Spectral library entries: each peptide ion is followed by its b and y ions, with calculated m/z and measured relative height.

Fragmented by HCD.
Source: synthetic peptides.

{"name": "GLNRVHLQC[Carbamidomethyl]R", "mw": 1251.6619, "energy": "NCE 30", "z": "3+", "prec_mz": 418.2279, "data": [[171.113,8,"b2"],[175.119,20,"y1"],[221.132,1,"b4^2"],[288.650,3,"y4^2"],[335.150,8,"y2"],[339.196,25,"b6^2"],[357.179,10,"y5^2"],[395.738,10,"b7^2"],[441.257,10,"b4"],[459.767,2,"b8^2"],[463.208,36,"y3"],[484.764,6,"y7^2"],[540.325,7,"b5"],[541.785,100,"y8^2"],[576.292,43,"y4"],[677.384,14,"b6"],[713.351,9,"y5"],[812.420,3,"y6"]]}

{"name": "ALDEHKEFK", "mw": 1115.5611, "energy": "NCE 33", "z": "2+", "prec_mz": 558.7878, "data": [[147.113,33,"y1"],[185.128,25,"b2"],[294.181,31,"y2"],[300.155,10,"b3"],[344.692,7,"y5^2"],[409.214,13,"y6^2"],[423.224,6,"y3"],[466.727,72,"y7^2"],[523.269,46,"y8^2"],[551.319,15,"y4"],[688.378,21,"y5"],[694.352,9,"b6"],[817.420,13,"y6"],[823.394,17,"b7"],[932.447,100,"y7"],[970.463,7,"b8"]]}

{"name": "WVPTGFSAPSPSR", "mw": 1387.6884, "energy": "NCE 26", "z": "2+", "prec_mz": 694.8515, "data": [[175.119,1,"y1"],[286.155,10,"b2"],[359.204,1,"y3"],[383.208,1,"b3"],[424.717,1,"y8^2"],[446.236,1,"y4"],[453.227,1,"y9^2"],[484.255,1,"b4"],[503.751,1,"y10^2"],[541.277,1,"b5"],[543.289,15,"y5"],[552.278,100,"y11^2"],[601.812,2,"y12^2"],[614.326,3,"y6"],[688.345,1,"b6"],[701.358,7,"y7"],[846.414,1,"b8"],[848.426,2,"y8"],[905.448,7,"y9"],[1006.495,4,"y10"],[1030.499,1,"b10"],[1103.548,32,"y11"],[1202.616,1,"y12"]]}

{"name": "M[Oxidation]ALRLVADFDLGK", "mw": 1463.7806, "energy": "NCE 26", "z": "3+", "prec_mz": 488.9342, "data": [[147.113,15,"y1"],[204.134,23,"y2"],[219.080,9,"b2"],[244.636,15,"b4^2"],[290.160,5,"y5^2"],[301.178,39,"b5^2"],[317.218,51,"y3"],[332.164,2,"b3"],[347.674,3,"y6^2"],[350.712,12,"b6^2"],[383.193,6,"y7^2"],[386.231,5,"b7^2"],[432.245,19,"y4"],[443.744,7,"b8^2"],[489.269,41,"y9^2"],[567.319,8,"y10^2"],[579.314,43,"y5"],[601.349,48,"b5"],[623.861,62,"y11^2"],[659.380,57,"y12^2"],[694.341,52,"y6"],[700.417,18,"b6"],[765.378,100,"y7"],[771.455,5,"b7"],[864.446,9,"y8"],[886.482,7,"b8"],[977.530,4,"y9"],[1148.577,5,"b10"]]}

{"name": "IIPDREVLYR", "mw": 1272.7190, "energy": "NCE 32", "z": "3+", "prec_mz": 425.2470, "data": [[175.119,8,"y1"],[227.175,3,"b2"],[338.182,2,"y2"],[418.243,15,"y6^2"],[451.266,2,"y3"],[475.756,6,"y7^2"],[524.283,100,"y8^2"],[550.335,2,"y4"],[580.825,4,"y9^2"],[679.377,4,"y5"]]}

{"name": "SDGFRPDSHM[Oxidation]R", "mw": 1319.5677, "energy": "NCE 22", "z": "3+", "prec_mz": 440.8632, "data": [[175.119,1,"y1"],[203.066,19,"b2"],[230.110,1,"y3^2"],[260.088,2,"b3"],[273.626,19,"y4^2"],[282.132,1,"b5^2"],[322.154,1,"y2"],[379.666,1,"y6^2"],[457.717,4,"y7^2"],[459.213,1,"y3"],[500.218,1,"b9^2"],[531.251,6,"y8^2"],[546.245,2,"y4"],[559.762,100,"y9^2"],[563.257,1,"b5"],[617.275,27,"y10^2"],[758.325,1,"y6"],[775.337,8,"b7"],[862.369,1,"b8"]]}

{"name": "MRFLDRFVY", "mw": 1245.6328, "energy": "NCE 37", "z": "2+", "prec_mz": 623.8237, "data": [[182.081,33,"y1"],[281.150,10,"y2"],[288.149,29,"b2"],[332.168,4,"b5^2"],[410.218,88,"b6^2"],[435.217,8,"b3"],[483.753,23,"b7^2"],[533.287,18,"b8^2"],[548.301,21,"b4"],[558.303,10,"y8^2"],[584.319,63,"y4"],[663.328,92,"b5"],[699.346,23,"y5"],[812.430,32,"y6"],[959.499,100,"y7"]]}

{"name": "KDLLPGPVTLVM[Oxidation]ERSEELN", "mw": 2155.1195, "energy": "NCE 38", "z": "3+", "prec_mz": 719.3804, "data": [[133.061,100,"y1"],[244.129,49,"b2"],[246.145,11,"y2"],[357.213,48,"b3"],[461.274,11,"b9^2"],[470.297,62,"b4"],[624.372,66,"b6"],[747.363,6,"y6"],[820.493,12,"b8"],[876.406,9,"y7"],[891.477,5,"b16^2"],[921.540,23,"b9"],[1023.441,10,"y8"],[1034.625,8,"b10"]]}

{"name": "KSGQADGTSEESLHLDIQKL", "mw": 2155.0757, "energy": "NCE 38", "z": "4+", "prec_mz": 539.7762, "data": [[132.102,17,"y1"],[216.134,12,"b2"],[260.197,100,"y2"],[273.156,9,"b3"],[294.143,4,"b6^2"],[388.255,14,"y3"],[401.214,42,"b4"],[433.758,17,"y7^2"],[472.251,49,"b5"],[490.300,6,"y8^2"],[501.340,11,"y4"],[533.816,12,"y9^2"],[562.284,7,"y15^3"],[587.278,33,"b6"],[598.338,18,"y10^2"],[616.366,23,"y5"],[644.300,31,"b7"],[662.859,7,"y11^2"],[706.375,14,"y12^2"],[729.451,18,"y6"],[745.348,10,"b8"],[866.509,18,"y7"],[979.594,4,"y8"]]}

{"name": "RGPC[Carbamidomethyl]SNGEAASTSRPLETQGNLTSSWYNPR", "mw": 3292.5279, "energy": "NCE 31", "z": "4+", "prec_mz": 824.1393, "data": [[175.119,19,"y1"],[272.172,81,"y2"],[386.215,25,"y3"],[465.198,18,"b9^2"],[549.278,63,"y4"],[716.323,37,"b14^2"],[735.357,37,"y5"],[762.029,19,"b22^3"],[762.365,39,"y13^2"],[795.712,17,"b23^3"],[822.389,42,"y6"],[826.887,14,"y14^2"],[858.352,31,"b8"],[885.913,52,"b17^2"],[909.421,100,"y7"],[929.389,23,"b9"],[936.437,20,"b18^2"],[1000.466,44,"b19^2"],[1010.469,94,"y8"],[1028.977,27,"b20^2"],[1085.998,94,"b21^2"],[1123.553,26,"y9"],[1142.540,18,"b22^2"]]}

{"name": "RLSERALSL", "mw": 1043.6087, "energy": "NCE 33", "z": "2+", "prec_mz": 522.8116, "data": [[132.102,33,"y1"],[219.134,100,"y2"],[270.192,7,"b2"],[321.688,53,"b5^2"],[357.206,22,"b6^2"],[413.748,37,"b7^2"],[457.264,74,"b8^2"],[486.267,39,"b4"],[559.356,39,"y5"],[775.431,80,"y7"],[888.515,84,"y8"]]}

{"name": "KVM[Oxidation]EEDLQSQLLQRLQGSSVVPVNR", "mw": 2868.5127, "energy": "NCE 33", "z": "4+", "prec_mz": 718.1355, "data": [[175.119,33,"y1"],[243.145,21,"y4^2"],[289.162,3,"y2"],[292.679,5,"y5^2"],[374.663,4,"b6^2"],[388.230,5,"y3"],[431.205,7,"b7^2"],[485.283,100,"y4"],[495.234,8,"b8^2"],[538.750,8,"b9^2"],[584.352,35,"y5"],[633.291,9,"b5"],[656.378,10,"y12^2"],[659.321,9,"b11^2"],[683.420,13,"y6"],[720.408,29,"y13^2"],[748.318,41,"b6"],[770.452,10,"y7"],[776.950,63,"y14^2"],[833.492,42,"y15^2"],[857.484,10,"y8"],[861.402,25,"b7"],[897.521,14,"y16^2"],[914.485,18,"b15^2"],[914.505,18,"y9"],[941.037,34,"y17^2"],[989.461,12,"b8"],[1094.057,4,"b19^2"],[1143.592,4,"b20^2"],[1204.551,6,"b10"]]}